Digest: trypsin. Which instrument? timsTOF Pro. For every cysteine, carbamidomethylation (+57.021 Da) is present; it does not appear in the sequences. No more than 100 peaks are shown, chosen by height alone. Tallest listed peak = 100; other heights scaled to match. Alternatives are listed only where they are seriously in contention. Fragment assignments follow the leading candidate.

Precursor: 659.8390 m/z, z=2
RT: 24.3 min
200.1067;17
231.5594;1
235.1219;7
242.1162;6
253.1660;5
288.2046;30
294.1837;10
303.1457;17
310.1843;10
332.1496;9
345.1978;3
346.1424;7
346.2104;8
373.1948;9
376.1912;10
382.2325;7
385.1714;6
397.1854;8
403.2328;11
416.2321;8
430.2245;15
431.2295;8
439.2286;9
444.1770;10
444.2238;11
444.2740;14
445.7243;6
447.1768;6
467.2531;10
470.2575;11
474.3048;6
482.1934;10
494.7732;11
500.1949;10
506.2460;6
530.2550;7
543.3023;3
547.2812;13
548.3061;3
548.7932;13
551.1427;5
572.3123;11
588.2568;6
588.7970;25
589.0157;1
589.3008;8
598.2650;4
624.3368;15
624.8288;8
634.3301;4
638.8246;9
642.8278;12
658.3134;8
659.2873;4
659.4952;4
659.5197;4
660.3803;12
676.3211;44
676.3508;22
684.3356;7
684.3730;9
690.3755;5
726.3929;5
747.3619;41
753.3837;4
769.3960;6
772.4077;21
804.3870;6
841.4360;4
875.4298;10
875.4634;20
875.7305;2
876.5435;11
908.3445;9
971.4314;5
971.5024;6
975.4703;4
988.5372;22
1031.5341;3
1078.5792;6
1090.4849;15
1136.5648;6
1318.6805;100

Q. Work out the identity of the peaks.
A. 1318.68 -> precursor, 676.32 -> y6, 747.36 -> y7, 288.20 -> y2, 588.80 -> y11++, 988.54 -> y9, 772.41 -> b8, 875.46 -> y8, 200.11 -> b3, 547.28 -> y5, 444.22 -> b5, 572.31 -> b6, 403.23 -> y3, 494.77 -> y9++, 589.30 -> y11++ isotope, 416.23 -> a5, 530.26 -> y5-NH3, 971.50 -> y9-NH3

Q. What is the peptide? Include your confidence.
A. AAGMLKAEGSDIR (0.99)